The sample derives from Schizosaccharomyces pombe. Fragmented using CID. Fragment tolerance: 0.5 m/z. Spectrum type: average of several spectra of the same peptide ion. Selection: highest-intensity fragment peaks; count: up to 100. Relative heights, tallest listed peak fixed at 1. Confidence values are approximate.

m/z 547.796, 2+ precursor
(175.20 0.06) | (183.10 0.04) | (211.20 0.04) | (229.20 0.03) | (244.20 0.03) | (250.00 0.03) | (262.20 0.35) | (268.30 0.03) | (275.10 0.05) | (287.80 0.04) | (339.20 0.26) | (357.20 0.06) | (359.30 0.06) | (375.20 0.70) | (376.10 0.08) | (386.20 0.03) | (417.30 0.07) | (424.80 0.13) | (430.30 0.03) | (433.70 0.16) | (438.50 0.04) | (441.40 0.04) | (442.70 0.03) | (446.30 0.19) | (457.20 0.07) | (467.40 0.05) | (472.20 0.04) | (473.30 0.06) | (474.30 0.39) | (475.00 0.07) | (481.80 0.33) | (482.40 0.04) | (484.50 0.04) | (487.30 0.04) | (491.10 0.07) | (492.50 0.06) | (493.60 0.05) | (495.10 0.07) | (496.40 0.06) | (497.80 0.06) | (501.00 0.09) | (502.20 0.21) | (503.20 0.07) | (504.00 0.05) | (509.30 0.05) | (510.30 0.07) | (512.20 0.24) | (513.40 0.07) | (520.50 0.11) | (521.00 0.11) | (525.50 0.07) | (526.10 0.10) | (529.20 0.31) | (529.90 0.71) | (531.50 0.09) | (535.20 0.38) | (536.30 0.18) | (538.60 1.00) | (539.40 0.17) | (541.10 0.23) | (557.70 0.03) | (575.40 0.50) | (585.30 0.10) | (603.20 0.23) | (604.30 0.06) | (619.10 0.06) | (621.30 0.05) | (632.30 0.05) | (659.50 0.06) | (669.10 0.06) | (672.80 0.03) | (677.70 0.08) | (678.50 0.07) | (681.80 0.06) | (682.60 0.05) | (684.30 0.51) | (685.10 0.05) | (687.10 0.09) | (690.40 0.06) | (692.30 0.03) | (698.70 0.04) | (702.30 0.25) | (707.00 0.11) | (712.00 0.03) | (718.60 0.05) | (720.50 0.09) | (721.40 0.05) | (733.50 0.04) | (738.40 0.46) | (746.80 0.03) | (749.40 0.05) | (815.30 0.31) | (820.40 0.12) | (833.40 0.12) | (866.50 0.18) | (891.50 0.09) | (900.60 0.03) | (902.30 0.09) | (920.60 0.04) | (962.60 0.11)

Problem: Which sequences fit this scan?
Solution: EVQYTVLSR
Estimated probability: 99%

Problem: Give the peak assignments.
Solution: 538.60 -> p-18^2; 375.20 -> y3; 575.40 -> y5; 738.40 -> y6; 474.30 -> y4; 262.20 -> y2; 339.20 -> b3-18; 702.30 -> b6-18; 603.20 -> b5-18; 502.20 -> b4-18; 866.50 -> y7; 433.70 -> y7^2; 833.40 -> b7; 720.50 -> b6 or y6-18; 376.10 -> y3 iso1; 175.20 -> y1; 621.30 -> b5; 920.60 -> b8; 211.20 -> b2-18; 229.20 -> b2

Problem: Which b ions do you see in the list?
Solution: b2, b5, b7 and b8.

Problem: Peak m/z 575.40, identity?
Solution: Ion y5 is the peak at m/z 575.40: the last 5 residues (TVLSR), charge 1+.

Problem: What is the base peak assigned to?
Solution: It is p-18^2 at m/z 538.60: the whole peptide after loss of water.